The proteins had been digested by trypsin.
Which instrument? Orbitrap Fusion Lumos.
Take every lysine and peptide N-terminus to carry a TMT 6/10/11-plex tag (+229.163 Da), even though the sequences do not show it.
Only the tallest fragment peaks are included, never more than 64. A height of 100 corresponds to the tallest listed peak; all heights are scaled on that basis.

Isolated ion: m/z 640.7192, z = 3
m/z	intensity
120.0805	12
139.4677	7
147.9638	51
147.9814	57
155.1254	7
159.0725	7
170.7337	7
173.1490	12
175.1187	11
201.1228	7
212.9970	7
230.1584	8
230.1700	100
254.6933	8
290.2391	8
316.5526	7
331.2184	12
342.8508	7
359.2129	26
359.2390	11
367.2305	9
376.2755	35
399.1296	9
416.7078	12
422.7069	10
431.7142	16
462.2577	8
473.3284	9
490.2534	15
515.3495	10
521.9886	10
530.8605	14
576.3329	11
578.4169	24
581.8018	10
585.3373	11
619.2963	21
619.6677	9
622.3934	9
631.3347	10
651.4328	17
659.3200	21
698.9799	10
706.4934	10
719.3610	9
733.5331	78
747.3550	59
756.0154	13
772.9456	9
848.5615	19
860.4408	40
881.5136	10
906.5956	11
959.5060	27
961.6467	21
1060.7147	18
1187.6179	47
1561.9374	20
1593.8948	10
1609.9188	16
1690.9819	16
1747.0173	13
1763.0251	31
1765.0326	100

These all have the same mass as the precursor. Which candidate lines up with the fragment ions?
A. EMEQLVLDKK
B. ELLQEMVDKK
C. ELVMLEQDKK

A
Series b and y, matched ions: 16 for A, 7 for B and 7 for C.

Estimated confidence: 99%
What each peak is: {"whole tag": 230.1700, "y2": 733.5331, "b4": 747.3550, "b8": 1187.6179, "b5": 860.4408, "y1": 376.2755, "b6": 959.5060, "b1": 359.2129, "b3": 619.2963, "y4": 961.6467, "y9": 1561.9374, "y3": 848.5615, "y5": 1060.7147, "y7^2": 651.4328, "b2": 490.2534, "y5^2": 530.8605, "a1": 331.2184, "a4": 719.3610, "b9^2": 772.9456, "a2": 462.2577}